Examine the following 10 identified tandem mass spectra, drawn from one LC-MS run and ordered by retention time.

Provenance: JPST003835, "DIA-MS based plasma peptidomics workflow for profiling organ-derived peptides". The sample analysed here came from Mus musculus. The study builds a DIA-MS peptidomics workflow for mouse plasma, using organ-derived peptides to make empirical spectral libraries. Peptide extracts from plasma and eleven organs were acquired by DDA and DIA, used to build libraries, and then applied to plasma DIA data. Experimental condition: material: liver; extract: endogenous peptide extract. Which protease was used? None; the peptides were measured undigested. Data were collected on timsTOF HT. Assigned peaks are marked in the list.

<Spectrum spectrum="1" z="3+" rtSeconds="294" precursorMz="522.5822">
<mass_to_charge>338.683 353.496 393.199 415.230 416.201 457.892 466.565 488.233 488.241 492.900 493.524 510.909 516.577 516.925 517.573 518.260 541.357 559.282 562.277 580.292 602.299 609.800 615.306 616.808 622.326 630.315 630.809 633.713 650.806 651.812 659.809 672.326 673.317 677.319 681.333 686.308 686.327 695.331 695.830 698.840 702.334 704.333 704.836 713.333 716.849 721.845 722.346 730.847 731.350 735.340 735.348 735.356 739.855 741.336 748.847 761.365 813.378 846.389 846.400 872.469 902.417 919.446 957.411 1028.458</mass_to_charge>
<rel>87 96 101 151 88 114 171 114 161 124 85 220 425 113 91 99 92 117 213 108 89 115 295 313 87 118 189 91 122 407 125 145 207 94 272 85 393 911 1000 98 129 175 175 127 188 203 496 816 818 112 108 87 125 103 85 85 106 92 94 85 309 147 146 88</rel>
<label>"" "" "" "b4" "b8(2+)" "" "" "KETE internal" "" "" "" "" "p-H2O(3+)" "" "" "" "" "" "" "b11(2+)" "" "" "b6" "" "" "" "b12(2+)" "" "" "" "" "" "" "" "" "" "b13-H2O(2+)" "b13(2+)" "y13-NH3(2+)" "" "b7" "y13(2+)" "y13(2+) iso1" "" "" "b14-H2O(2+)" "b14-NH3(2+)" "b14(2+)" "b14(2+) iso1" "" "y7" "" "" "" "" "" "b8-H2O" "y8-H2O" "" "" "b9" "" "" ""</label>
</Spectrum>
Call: ASQKAESEAKETEAS
Match confidence: 0.99
Theoretical neutral mass: 1564.7217 Da | Precursor error: +2.0 ppm | Explained intensity: 55% | Organism: Mus musculus | Precursor neutral mass: 1564.725 Da

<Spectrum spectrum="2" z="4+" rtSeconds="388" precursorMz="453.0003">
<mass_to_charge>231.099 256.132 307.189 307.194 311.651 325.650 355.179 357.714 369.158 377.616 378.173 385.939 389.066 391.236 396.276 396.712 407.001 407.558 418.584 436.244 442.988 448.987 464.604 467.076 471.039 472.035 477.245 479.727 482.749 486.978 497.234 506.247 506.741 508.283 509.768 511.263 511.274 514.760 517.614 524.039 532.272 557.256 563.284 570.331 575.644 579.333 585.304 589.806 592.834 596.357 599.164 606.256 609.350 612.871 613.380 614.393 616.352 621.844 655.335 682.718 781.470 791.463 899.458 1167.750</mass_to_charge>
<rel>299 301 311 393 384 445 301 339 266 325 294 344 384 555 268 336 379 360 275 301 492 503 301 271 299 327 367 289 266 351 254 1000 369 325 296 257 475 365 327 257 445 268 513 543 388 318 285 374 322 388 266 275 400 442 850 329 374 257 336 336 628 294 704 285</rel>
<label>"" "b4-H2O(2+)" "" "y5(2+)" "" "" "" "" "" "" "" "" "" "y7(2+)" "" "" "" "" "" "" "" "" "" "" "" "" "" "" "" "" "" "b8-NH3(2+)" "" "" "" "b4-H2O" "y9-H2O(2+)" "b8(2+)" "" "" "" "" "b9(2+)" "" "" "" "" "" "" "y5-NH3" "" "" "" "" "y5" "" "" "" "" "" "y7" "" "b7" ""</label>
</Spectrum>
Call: EKRDLQEEPAPVRKN
Match confidence: 0.90
Theoretical neutral mass: 1807.9541 Da | Precursor error: +10.0 ppm | Explained intensity: 27% | Organism: Mus musculus | Precursor neutral mass: 1807.972 Da

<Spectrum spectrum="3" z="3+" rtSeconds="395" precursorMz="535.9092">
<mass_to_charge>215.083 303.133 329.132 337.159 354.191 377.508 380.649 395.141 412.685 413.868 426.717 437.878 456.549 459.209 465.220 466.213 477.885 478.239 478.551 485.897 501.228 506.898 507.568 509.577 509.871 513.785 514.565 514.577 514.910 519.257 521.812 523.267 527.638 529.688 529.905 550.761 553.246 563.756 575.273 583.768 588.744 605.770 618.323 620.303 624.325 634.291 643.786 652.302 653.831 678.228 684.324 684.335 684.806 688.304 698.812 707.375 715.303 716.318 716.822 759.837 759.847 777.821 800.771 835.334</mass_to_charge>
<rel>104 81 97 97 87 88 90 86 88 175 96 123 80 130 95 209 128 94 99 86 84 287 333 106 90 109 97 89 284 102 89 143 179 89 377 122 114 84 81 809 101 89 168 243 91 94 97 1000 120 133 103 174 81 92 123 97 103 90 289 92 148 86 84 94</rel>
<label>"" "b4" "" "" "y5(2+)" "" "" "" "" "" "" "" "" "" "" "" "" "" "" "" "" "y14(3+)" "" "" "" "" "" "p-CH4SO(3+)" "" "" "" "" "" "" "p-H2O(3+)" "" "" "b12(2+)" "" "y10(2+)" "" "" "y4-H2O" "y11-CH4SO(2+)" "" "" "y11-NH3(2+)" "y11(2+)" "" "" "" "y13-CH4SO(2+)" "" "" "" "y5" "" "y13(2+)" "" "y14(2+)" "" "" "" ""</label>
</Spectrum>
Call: SSGAHGEEGSARM[Oxidation]WK
Match confidence: 0.90
Theoretical neutral mass: 1604.7002 Da | Precursor error: +3.5 ppm | Explained intensity: 39% | Organism: Mus musculus | Precursor neutral mass: 1604.706 Da

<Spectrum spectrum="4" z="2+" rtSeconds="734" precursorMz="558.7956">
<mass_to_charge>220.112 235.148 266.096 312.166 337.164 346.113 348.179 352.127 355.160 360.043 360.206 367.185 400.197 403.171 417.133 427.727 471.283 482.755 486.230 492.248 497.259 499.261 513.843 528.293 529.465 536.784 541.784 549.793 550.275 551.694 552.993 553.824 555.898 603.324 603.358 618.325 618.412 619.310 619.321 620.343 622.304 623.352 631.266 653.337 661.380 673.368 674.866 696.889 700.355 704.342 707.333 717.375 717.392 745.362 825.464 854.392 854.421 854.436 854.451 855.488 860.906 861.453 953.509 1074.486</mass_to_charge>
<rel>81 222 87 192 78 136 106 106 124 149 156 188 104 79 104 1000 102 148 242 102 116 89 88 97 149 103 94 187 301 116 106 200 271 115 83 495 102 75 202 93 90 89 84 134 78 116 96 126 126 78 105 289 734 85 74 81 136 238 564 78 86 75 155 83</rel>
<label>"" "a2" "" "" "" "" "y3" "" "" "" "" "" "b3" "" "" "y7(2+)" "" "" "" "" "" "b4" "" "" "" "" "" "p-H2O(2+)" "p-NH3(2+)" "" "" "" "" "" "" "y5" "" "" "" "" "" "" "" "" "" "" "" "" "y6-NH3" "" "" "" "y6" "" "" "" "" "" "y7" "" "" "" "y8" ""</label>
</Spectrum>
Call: YVHVNRDTL
Match confidence: 0.99
Theoretical neutral mass: 1115.5724 Da | Precursor error: +3.8 ppm | Explained intensity: 39% | Organism: Mus musculus | Precursor neutral mass: 1115.577 Da

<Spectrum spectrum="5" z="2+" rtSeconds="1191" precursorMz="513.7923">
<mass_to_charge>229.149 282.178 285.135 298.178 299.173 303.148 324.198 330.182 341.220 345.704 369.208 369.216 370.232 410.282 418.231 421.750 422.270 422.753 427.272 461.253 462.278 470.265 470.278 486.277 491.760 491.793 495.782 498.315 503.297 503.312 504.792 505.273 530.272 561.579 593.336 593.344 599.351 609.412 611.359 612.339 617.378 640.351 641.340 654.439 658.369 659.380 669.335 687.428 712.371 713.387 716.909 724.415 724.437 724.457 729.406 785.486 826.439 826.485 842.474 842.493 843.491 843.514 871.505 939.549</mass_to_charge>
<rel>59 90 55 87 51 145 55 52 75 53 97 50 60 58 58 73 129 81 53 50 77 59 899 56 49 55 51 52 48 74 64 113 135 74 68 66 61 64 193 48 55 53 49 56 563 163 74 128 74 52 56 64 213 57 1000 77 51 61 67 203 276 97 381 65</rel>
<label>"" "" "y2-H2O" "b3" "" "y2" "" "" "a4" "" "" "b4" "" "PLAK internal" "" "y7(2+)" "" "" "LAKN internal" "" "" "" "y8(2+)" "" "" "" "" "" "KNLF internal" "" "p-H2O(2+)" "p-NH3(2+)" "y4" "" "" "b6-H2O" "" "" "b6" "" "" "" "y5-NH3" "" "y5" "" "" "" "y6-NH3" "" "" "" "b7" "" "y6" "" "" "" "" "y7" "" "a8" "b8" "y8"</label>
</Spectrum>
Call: SPLAKNLFH
Match confidence: 0.99
Theoretical neutral mass: 1025.5658 Da | Precursor error: +4.1 ppm | Explained intensity: 62% | Precursor neutral mass: 1025.570 Da

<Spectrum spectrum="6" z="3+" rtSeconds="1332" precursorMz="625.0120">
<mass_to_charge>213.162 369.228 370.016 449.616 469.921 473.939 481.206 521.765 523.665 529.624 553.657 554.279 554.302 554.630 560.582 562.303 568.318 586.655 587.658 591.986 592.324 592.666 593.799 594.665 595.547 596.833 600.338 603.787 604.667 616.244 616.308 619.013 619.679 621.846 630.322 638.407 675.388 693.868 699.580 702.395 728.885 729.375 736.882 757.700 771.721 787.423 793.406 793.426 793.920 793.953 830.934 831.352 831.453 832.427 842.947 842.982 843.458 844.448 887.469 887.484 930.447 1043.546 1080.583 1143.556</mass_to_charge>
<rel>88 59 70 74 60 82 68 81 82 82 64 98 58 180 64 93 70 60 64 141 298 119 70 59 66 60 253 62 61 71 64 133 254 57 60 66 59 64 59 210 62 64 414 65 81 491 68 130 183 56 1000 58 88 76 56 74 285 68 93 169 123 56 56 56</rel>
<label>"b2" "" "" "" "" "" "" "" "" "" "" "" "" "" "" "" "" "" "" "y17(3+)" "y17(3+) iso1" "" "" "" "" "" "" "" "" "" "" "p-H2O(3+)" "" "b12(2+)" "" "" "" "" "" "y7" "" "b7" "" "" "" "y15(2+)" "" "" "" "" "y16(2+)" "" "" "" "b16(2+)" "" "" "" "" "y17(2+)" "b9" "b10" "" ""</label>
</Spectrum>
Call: VLSGEDKSNIKAAWGKIG
Match confidence: 0.99
Theoretical neutral mass: 1872.0105 Da | Precursor error: +2.0 ppm | Explained intensity: 38% | Precursor neutral mass: 1872.014 Da

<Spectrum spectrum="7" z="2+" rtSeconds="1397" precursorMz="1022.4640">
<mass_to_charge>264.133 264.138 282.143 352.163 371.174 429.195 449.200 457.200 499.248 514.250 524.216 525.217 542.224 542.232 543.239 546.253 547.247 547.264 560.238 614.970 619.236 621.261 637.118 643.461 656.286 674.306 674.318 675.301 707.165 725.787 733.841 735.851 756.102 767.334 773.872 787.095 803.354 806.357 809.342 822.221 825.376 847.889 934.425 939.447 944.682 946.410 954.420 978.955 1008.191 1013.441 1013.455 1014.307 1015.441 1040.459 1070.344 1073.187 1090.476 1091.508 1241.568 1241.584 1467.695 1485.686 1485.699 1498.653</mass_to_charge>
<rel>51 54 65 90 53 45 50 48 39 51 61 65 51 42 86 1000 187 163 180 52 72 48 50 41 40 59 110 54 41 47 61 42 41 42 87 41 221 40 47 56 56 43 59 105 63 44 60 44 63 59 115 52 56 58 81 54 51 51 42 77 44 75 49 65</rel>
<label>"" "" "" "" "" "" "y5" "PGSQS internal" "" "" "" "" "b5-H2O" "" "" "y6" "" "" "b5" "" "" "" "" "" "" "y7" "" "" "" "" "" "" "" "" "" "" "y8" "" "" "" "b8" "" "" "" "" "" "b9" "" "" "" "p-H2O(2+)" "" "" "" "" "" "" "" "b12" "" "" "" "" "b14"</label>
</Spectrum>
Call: EMPTTPPAESSIEQPGSQSA
Match confidence: 0.90
Theoretical neutral mass: 2042.9103 Da | Precursor error: +1.6 ppm | Explained intensity: 38% | Organism: Mus musculus | Precursor neutral mass: 2042.913 Da

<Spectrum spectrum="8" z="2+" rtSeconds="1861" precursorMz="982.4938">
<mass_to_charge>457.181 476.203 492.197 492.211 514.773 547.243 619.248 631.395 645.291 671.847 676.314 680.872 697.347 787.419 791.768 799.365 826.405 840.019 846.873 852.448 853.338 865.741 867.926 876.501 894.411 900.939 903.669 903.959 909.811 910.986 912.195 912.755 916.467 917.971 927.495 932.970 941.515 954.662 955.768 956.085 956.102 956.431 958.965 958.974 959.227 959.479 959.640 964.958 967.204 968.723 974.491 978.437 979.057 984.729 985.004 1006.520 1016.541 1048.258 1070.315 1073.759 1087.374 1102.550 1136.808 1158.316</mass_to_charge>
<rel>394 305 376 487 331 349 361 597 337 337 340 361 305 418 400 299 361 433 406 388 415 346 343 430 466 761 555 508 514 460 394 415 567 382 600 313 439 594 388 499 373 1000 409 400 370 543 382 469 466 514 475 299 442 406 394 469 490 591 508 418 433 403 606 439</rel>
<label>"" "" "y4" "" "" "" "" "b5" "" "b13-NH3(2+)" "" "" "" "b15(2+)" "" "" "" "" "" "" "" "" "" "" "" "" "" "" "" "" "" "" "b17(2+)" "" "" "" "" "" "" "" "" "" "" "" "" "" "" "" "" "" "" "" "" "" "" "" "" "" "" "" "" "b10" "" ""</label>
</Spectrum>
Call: ITRIFNNGADLSGITEEN
Match confidence: 0.90
Theoretical neutral mass: 1962.9647 Da | Precursor error: +4.3 ppm | Explained intensity: 10% | Precursor neutral mass: 1962.973 Da

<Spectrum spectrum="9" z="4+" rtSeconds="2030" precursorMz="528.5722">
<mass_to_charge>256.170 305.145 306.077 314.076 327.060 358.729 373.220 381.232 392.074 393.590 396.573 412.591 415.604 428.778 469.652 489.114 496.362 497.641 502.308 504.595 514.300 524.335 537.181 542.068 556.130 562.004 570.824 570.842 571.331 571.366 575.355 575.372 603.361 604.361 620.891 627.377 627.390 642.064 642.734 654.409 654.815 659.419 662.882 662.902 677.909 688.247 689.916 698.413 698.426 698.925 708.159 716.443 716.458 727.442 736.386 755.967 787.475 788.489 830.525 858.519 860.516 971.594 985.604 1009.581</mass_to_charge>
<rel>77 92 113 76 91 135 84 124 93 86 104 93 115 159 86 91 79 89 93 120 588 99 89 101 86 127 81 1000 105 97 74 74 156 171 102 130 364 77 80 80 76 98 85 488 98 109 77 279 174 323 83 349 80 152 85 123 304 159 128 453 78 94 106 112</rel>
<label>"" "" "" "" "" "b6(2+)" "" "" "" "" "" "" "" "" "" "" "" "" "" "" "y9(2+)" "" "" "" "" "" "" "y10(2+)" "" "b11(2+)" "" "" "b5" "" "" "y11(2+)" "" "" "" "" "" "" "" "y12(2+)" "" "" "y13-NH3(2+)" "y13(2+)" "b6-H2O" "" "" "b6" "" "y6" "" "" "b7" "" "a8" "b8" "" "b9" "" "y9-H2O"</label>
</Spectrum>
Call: LRYGLLAAILGDKTTKKLH
Match confidence: 0.90
Theoretical neutral mass: 2110.2626 Da | Precursor error: -1.4 ppm | Explained intensity: 48% | Organism: Mus musculus | Precursor neutral mass: 2110.260 Da

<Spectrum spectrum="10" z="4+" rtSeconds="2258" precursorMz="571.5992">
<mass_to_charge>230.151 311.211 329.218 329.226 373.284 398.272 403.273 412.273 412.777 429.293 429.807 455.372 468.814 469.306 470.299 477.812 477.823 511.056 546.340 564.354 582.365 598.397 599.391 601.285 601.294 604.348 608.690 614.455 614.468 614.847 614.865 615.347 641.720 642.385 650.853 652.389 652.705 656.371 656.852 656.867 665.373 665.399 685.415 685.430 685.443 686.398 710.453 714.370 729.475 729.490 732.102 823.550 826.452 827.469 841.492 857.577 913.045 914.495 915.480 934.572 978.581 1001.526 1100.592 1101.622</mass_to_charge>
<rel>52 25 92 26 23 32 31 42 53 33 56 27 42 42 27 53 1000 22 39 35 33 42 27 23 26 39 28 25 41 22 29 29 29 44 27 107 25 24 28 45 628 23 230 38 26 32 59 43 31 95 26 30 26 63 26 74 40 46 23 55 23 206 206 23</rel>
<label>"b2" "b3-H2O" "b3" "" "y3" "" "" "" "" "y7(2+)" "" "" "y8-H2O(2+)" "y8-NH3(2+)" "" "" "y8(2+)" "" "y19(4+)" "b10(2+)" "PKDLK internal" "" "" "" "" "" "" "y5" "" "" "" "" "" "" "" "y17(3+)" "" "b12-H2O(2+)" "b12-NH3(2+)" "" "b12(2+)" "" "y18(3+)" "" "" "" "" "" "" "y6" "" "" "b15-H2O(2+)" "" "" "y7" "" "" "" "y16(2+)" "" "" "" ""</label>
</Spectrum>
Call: TKVSSLIERISDPKDLKKLL
Match confidence: 0.90
Theoretical neutral mass: 2282.3573 Da | Precursor error: +4.5 ppm | Explained intensity: 60% | Organism: Mus musculus | Precursor neutral mass: 2282.368 Da